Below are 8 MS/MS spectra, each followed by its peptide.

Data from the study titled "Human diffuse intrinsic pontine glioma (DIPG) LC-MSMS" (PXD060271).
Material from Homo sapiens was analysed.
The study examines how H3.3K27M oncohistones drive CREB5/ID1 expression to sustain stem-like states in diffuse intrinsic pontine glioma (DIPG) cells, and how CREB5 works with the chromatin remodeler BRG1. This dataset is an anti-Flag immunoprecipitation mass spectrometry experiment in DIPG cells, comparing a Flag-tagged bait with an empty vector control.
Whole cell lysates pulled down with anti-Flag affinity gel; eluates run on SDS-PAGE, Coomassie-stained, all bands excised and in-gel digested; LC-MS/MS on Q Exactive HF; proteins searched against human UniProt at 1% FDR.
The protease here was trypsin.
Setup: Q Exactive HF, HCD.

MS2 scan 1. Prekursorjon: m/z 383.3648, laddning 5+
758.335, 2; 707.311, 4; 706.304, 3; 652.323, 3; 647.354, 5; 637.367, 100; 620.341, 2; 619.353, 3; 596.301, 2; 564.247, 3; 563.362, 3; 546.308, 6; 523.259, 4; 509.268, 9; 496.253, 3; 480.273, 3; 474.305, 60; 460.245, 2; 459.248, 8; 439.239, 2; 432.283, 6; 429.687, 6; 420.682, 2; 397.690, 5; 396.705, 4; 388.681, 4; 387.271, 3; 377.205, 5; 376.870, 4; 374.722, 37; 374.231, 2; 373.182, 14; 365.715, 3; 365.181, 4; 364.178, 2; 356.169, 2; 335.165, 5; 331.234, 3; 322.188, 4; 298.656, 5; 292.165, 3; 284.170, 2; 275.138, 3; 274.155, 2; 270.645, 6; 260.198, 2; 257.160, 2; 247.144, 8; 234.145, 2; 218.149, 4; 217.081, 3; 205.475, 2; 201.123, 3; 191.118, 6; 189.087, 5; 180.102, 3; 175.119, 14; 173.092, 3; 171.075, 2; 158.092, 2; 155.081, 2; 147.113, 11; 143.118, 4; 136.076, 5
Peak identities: 175.119: y1, 322.188: y2, 459.248: y3, 596.301: y4, 298.656: y4++, 356.169: y5++, 429.687: y6++, 217.081: b2, 158.092: y1-NH3, 397.690: y6-CH4SO++, 420.682: y6-H2O++, 189.087: a2
Suggested sequence: SEEAHAEDSVM(+15.99)DHHFR
Posterior probability: 90%
Monoisotopic mass: 1911.7806 Da
Precursor error: +3.7 ppm
Source protein: SERPINE1 mRNA-binding protein 1 (SERBP1, Q8NC51)
Location: 330-345
Observed mass: 1911.788 Da

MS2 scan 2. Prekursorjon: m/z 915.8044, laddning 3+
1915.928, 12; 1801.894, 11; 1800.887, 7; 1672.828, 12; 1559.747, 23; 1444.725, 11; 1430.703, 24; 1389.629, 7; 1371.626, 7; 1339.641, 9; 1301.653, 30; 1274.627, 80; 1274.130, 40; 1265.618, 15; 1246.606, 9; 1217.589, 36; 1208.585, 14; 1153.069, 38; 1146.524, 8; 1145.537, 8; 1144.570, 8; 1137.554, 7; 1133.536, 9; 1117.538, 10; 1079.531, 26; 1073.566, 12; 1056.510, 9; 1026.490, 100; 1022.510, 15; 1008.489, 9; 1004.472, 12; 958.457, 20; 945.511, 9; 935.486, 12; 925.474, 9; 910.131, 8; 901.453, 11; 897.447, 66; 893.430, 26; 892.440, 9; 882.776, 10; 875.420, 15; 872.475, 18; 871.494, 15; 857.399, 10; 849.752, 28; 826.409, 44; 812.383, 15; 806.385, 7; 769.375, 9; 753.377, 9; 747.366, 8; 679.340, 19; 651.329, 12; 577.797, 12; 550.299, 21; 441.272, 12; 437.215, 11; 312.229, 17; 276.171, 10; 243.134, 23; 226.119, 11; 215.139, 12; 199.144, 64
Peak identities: 437.215: y3, 550.299: y4, 679.340: y5, 826.409: y6, 897.447: y7, 1026.490: y8, 577.797: y9++, 1301.653: y10, 651.329: y10++, 1430.703: y11, 1559.747: y12, 1672.828: y13, 1800.887: y14, 1915.928: y15, 958.457: y15++, 1022.510: y16++, 1079.531: y17++, 1153.069: y18++, 1217.589: y19++, 1274.130: y20++, 849.752: y20+++, 882.776: y21+++, 199.144: b2, 312.229: b3, 441.272: b4, 945.511: b8, 1073.566: b9, 1444.725: b12, 1008.489: y8-H2O, 1137.554: y9-NH3, 892.440: y14-NH3++, 1208.585: y19-H2O++, 1265.618: y20-NH3++, 910.131: precursor-NH3+++, 215.139: int IE-CO, 243.134: int IE, 276.171: int FK, 1274.627: y20++ iso1, 1801.894: y14 iso1
Suggested sequence: VVIEFNKDQLEEFKEAFELFDR
Posterior probability: 99%
Monoisotopic mass: 2744.3697 Da
Precursor error: +7.9 ppm
Source protein: Myosin light chain 6B (MYL6B, P14649)
Location: 57-78
Observed mass: 2744.391 Da

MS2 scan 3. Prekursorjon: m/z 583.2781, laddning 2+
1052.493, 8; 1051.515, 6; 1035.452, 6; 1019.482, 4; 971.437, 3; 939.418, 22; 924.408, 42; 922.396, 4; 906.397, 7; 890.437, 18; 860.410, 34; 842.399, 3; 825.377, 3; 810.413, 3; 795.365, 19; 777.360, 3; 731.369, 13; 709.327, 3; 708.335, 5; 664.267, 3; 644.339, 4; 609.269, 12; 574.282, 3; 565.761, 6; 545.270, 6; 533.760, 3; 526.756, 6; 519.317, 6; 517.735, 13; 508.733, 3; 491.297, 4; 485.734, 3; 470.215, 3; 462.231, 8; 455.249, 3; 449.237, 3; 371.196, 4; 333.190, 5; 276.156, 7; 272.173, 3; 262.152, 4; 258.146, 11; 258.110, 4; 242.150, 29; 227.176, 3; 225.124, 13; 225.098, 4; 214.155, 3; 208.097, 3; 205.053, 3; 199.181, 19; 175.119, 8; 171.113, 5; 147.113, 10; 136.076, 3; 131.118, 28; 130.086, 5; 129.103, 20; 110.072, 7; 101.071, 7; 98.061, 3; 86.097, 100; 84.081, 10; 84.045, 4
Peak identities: 175.119: y1, 262.152: y2, 333.190: y3, 462.231: y4, 609.269: y5, 708.335: y6, 795.365: y7, 924.408: y8, 242.150: b2, 371.196: b3, 545.270: y5-CH4SO, 644.339: y6-CH4SO, 731.369: y7-CH4SO, 777.360: y7-H2O, 860.410: y8-CH4SO, 906.397: y8-H2O, 1035.452: y9-NH3, 517.735: y9-H2O++, 225.124: b2-NH3, 214.155: a2, 258.110: int QE, 84.045: immonium E-H2O, 86.097: immonium L/I, 101.071: immonium Q
Suggested sequence: LQESVM(+15.99)EASR
Posterior probability: 99%
Monoisotopic mass: 1164.5445 Da
Precursor error: -2.4 ppm
Source protein: Double-strand-break repair protein rad21 homolog (RAD21, O60216)
Location: 451-460
Observed mass: 1164.542 Da

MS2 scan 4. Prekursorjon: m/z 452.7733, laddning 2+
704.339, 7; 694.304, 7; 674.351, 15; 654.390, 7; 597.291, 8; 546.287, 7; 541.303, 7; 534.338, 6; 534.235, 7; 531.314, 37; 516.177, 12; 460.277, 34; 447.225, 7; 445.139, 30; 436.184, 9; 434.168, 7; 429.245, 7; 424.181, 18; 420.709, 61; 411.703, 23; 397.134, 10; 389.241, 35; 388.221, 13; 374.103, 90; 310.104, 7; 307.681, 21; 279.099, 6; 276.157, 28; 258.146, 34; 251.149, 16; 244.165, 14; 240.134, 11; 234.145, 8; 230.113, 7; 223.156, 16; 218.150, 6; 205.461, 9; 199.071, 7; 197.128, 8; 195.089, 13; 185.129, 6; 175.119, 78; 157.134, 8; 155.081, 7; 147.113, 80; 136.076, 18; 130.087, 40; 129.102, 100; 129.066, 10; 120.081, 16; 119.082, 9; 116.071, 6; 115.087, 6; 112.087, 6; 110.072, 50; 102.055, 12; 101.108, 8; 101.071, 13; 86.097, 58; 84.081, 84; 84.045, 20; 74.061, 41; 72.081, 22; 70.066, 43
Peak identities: 147.113: y1, 234.145: y2, 541.303: y5, 654.390: y6, 251.149: b2, 534.338: b5, 129.102: y1-H2O, 130.087: y1-NH3, 223.156: a2, 72.081: immonium V, 84.081: immonium K-NH3, 86.097: immonium L/I, 101.108: immonium K, 110.072: immonium H
Suggested sequence: HLLAVHSK
Posterior probability: 95%
Monoisotopic mass: 903.5290 Da
Precursor error: +3.3 ppm
Observed mass: 903.532 Da

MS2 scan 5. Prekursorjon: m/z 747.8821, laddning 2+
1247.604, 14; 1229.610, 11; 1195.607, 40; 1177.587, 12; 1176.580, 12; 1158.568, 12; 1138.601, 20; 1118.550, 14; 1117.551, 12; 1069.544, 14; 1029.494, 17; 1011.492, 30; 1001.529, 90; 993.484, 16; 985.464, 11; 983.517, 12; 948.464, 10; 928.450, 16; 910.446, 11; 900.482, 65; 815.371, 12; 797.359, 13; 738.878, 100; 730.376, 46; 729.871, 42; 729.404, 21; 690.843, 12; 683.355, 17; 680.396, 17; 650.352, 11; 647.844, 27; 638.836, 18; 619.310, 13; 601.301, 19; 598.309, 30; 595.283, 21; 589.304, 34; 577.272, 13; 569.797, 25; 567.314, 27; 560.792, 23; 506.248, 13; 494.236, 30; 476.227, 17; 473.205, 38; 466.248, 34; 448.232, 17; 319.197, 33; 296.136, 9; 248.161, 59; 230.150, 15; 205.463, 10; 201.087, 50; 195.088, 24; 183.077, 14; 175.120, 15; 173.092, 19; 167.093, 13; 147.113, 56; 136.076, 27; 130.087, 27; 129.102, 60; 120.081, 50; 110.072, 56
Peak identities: 147.113: y1, 248.161: y2, 319.197: y3, 567.314: y5, 680.396: y6, 900.482: y8, 1001.529: y9, 1138.601: y10, 569.797: y10++, 1195.607: y11, 598.309: y11++, 647.844: y12++, 683.355: y13++, 201.087: b2, 494.236: b5, 595.283: b6, 815.371: b8, 928.450: b9, 1029.494: b10, 1176.580: b11, 1247.604: b12, 129.102: y1-H2O, 130.087: y1-NH3, 230.150: y2-H2O, 983.517: y9-H2O, 560.792: y10-H2O++, 1177.587: y11-H2O, 589.304: y11-H2O++, 638.836: y12-H2O++, 183.077: b2-H2O, 476.227: b5-H2O, 577.272: b6-H2O, 797.359: b8-H2O, 910.446: b9-H2O, 1011.492: b10-H2O, 506.248: b10-H2O++, 1158.568: b11-H2O, 173.092: a2, 738.878: precursor-H2O++, 167.093: int GH-CO, 195.088: int GH, 296.136: int GHT, 110.072: immonium H, 120.081: immonium F, 136.076: immonium Y
Suggested sequence: EAVGHTGYLTFATK
Posterior probability: 99%
Monoisotopic mass: 1493.7514 Da
Precursor error: -1.2 ppm
Source protein: tRNA (adenine(58)-N(1))-methyltransferase catalytic subunit TRMT61A (TRMT61A, Q96FX7)
Location: 273-286
Observed mass: 1493.750 Da

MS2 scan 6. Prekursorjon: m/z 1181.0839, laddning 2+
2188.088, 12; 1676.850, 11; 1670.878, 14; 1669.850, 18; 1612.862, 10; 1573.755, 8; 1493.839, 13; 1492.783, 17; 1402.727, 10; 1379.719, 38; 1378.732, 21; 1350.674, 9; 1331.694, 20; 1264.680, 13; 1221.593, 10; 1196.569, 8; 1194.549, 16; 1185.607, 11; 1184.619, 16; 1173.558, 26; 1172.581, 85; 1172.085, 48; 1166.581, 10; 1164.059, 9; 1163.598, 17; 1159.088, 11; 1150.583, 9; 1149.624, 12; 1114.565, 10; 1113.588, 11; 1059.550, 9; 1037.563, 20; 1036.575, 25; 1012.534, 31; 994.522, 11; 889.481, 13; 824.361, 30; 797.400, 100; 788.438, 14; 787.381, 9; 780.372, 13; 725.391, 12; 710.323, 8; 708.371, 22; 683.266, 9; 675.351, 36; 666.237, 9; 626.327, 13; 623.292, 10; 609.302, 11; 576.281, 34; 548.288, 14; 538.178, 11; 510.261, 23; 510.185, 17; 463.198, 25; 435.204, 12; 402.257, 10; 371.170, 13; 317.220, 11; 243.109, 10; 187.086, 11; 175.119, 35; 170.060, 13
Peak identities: 175.119: y1, 402.257: y3, 797.400: y6, 787.381: y14++, 463.198: b4, 576.281: b5, 675.351: b6, 788.438: b7, 889.481: b8, 780.372: y6-NH3, 1059.550: b10-H2O, 435.204: a4, 548.288: a5, 1172.085: precursor-H2O++, 1172.581: precursor-NH3++
Suggested sequence: (-17.03)-QFGFIVLTTSAGIMDHEEARR
Posterior probability: 90%
Monoisotopic mass: 2360.1583 Da
Precursor error: -2.1 ppm
Source protein: Small ribosomal subunit protein uS8 (RPS15A, P62244)
Location: 98-118
Observed mass: 2360.153 Da

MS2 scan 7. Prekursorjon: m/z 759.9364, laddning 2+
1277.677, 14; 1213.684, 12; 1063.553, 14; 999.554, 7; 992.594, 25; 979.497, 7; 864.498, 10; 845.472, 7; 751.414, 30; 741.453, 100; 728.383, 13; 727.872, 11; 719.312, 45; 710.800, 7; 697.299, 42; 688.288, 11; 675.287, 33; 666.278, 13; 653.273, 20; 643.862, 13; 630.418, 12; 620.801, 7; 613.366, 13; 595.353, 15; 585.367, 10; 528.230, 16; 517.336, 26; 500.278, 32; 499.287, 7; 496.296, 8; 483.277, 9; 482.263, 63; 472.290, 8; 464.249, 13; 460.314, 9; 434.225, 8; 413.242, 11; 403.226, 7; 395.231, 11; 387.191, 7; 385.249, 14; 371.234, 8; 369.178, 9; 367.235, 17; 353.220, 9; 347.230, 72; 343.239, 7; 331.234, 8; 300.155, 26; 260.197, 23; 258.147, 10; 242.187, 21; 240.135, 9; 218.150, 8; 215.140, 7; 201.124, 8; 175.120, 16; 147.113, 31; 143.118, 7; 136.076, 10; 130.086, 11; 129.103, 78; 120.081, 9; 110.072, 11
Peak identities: 147.113: y1, 218.150: y2, 403.226: y4, 845.472: y8, 1063.553: y10, 1277.677: y12, 242.187: b2, 129.103: y1-H2O, 130.086: y1-NH3, 201.124: y2-NH3, 499.287: y5-NH3, 999.554: y10-CH4SO, 1213.684: y12-CH4SO, 751.414: precursor-NH3++
Suggested sequence: LKTLAM(+15.99)DTILANAK
Posterior probability: 90%
Monoisotopic mass: 1517.8487 Da
Precursor error: +6.3 ppm
Source protein: Glucosamine-6-phosphate deaminase 2 (GNPDA2, Q8TDQ7)
Location: 159-172
Observed mass: 1517.858 Da

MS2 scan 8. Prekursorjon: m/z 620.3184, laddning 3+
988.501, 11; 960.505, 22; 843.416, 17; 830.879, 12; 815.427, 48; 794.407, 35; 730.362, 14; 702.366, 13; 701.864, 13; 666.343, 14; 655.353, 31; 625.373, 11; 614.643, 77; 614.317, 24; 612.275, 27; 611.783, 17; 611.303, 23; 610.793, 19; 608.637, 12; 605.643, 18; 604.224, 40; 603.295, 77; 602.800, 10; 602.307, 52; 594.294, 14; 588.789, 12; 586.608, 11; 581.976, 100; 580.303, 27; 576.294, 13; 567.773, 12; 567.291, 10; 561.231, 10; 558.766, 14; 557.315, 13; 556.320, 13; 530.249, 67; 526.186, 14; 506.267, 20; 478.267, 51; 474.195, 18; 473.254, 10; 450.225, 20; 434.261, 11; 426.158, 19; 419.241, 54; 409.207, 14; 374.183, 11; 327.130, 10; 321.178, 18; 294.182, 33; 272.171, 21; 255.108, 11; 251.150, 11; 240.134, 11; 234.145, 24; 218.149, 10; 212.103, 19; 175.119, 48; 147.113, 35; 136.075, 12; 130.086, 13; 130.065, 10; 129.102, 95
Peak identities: 175.119: y1, 655.353: y7, 960.505: y10, 666.343: y14++, 701.864: y15++, 794.407: y17++, 581.976: y18+++, 450.225: b9++, 602.800: b12++, 730.362: b15++, 255.108: b2-NH3, 558.766: b11-NH3++, 594.294: b12-NH3++, 614.317: precursor-H2O+++, 614.643: precursor-NH3+++, 702.366: y15++ iso1
Suggested sequence: DRGQAGASRPHAPGTPAGR
Posterior probability: 90%
Monoisotopic mass: 1857.9306 Da
Precursor error: +1.5 ppm
Source protein: Isoform 2 of ATP-dependent RNA helicase DDX54 (DDX54, Q8TDD1-2)
Location: 801-819
Observed mass: 1857.933 Da